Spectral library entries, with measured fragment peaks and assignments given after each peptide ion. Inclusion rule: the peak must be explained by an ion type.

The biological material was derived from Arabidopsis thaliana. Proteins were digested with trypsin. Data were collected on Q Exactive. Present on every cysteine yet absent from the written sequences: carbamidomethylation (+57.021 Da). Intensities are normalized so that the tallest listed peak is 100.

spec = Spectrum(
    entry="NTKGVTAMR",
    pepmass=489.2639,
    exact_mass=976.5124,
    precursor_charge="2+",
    mz=np.array([84.082,188.104,216.099,373.204,381.721,432.241,478.248,480.262,480.753,577.313,634.340,762.434]),
    intensity=np.array([21.1,28.6,10.0,6.6,42.0,9.7,21.0,11.0,26.3,8.0,100.0,29.7]),
    ion=["Imm-K-NH3","a2","b2","y7-NH3++","y7++","y8++","y4","precursor-H2O++","precursor-NH3++","y5","y6","y7"]
)
Match confidence: firm

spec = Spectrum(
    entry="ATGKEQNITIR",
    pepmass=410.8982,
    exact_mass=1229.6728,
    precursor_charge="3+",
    mz=np.array([86.097,87.056,145.098,173.092,175.120,186.124,215.141,288.204,297.159,315.167,389.252,416.217,501.293,502.338,521.291,529.804,571.816,580.327,616.378,727.415,729.356,744.441,856.458,873.481]),
    intensity=np.array([50.7,3.7,54.7,20.5,32.9,33.5,3.3,14.9,5.6,3.9,100.0,5.7,12.1,22.9,11.8,40.0,5.1,25.3,28.6,4.2,15.2,39.2,14.6,58.5]),
    ion=["Imm-L/I","Imm-N","a2","b2","y1","y3-H2O++","int IT","y2","int GKE-H2O","int GKE","y3","int TGKE","y8++","y4","y9-NH3++","y9++","y10-NH3++","y10++","y5","y6-NH3","b7","y6","y7-NH3","y7"]
)
Match confidence: firm

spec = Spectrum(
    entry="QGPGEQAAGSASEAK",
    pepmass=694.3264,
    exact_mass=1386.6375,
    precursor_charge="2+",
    mz=np.array([129.103,130.087,147.114,155.082,168.077,186.088,218.151,266.115,284.125,323.137,341.147,347.194,412.185,434.227,452.181,469.206,505.262,580.238,592.292,593.275,601.789,630.299,649.318,651.277,685.323,720.356,791.391,902.420,919.452,1105.510,1202.565]),
    intensity=np.array([11.8,2.7,9.6,2.9,3.2,5.2,25.6,13.3,34.9,20.3,3.8,4.2,11.2,12.4,25.5,4.3,5.3,3.9,8.2,2.9,74.4,10.2,41.2,21.4,100.0,51.5,46.7,19.5,27.6,8.7,10.3]),
    ion=["y1-H2O","y1-NH3","y1","int GP","b2-H2O","b2","y2","b3-NH3","int PGE","b4-NH3","int GPGE","y3","int PGEQ","y4","b5-NH3","b5","y5","b6-NH3","y6","y13-NH3++","y13++","y14++","y7","b7-NH3","precursor-H2O++","y8","y9","y10-NH3","y10","y12","y13"]
)
Match confidence: firm

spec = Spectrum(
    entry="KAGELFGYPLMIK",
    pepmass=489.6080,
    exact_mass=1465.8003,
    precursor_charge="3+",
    mz=np.array([120.081,129.102,136.076,183.149,211.145,301.192,342.187,386.197,455.270,499.288,504.314,601.374,703.376,821.460]),
    intensity=np.array([79.2,8.9,100.0,9.5,25.0,12.3,29.8,6.6,8.1,27.1,7.7,71.6,28.2,24.2]),
    ion=["b3-H2O++","y1-H2O","Imm-Y","int PL-CO","int PL","y5++","int PLM","b4","int PLMI","b5","y4","y5","b7","y7"]
)
Match confidence: firm

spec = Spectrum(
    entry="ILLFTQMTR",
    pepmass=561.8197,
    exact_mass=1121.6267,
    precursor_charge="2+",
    mz=np.array([86.097,175.119,199.181,227.176,259.141,276.167,340.261,765.372,766.350,783.380,896.465,1009.550]),
    intensity=np.array([100.0,5.2,79.6,84.9,1.4,2.1,10.1,1.8,2.5,90.7,69.8,6.8]),
    ion=["Imm-L/I","y1","a2","b2","y2-NH3","y2","b3","y6-H2O","y6-NH3","y6","y7","y8"]
)
Match confidence: firm